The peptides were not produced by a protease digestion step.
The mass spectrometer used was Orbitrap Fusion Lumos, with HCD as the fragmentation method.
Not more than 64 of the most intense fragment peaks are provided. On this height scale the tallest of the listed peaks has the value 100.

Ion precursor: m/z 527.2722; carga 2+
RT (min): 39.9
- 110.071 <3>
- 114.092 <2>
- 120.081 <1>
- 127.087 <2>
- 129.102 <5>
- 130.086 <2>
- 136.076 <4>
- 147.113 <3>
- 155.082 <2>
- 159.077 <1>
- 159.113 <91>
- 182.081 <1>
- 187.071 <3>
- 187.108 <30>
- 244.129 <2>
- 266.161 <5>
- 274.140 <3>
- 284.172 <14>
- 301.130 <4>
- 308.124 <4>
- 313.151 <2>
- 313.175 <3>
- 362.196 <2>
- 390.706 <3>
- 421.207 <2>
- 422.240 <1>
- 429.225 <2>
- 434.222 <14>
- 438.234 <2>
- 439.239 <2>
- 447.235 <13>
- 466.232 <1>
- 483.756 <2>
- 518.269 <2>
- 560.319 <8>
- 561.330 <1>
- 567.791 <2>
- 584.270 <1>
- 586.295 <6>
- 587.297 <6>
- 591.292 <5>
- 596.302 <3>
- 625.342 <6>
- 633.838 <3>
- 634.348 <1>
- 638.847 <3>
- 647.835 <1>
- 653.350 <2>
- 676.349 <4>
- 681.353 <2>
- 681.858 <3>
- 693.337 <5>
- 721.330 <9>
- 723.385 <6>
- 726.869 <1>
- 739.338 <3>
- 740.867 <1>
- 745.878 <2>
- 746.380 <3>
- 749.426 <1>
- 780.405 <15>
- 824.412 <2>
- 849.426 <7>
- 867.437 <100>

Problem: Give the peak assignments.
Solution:
  867.437 y7
  159.113 a2
  187.108 b2
  780.405 y6
  284.172 y2
  434.222 y7²⁺
  447.235 y3
  560.319 y4
  849.426 y7-H2O
  723.385 y5
  266.161 y2-H2O
  129.102 y1-H2O
  136.076 Imm-Y
  308.124 SGY internal
  301.130 YH internal
  147.113 y1
  390.706 y6²⁺
  110.071 Imm-H
  274.140 b3
  483.756 y8²⁺
  244.129 VSG internal
  518.269 precursor-H2O²⁺
  421.207 SGYI internal
  313.151 b4-H2O
  362.196 y5²⁺
  429.225 y3-H2O
  130.086 y1-NH3

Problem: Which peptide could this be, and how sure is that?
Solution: SVSGYIYHK, very strong

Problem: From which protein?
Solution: Regulator of nonsense transcripts 1 (UPF1, Q92900), residues 447 to 455.

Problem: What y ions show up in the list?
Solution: y1, y2, y3, y4, y5, y6, y7 and y8.